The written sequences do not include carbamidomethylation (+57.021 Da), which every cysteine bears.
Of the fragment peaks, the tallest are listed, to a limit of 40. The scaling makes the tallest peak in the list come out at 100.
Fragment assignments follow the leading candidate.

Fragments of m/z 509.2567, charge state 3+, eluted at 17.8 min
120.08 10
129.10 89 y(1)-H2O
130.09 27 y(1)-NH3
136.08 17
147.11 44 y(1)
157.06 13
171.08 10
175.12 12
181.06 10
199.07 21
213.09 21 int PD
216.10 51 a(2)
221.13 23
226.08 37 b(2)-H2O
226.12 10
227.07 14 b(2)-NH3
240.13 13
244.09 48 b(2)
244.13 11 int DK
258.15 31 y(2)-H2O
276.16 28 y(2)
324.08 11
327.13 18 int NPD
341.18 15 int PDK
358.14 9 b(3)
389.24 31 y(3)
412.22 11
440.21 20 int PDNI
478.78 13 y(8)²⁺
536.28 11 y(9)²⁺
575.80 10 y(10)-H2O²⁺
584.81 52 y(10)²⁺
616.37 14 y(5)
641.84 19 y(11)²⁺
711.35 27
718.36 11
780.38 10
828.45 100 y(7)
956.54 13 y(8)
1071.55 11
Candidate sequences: {"NENPDKPDNIIEK": "99%"}
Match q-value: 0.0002
Organism: Anaerostipes caccae
Neutral mass: 1524.748 Da

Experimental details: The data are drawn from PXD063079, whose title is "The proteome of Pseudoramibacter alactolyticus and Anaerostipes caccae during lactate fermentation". Species listed for the study: Anaerostipes caccae and Pseudoramibacter alactolyticus. Recorded for this sample: material: cells; time: mid-exponential phase. Digest: trypsin. Tandem mass spectra were obtained on Q Exactive by means of HCD fragmentation.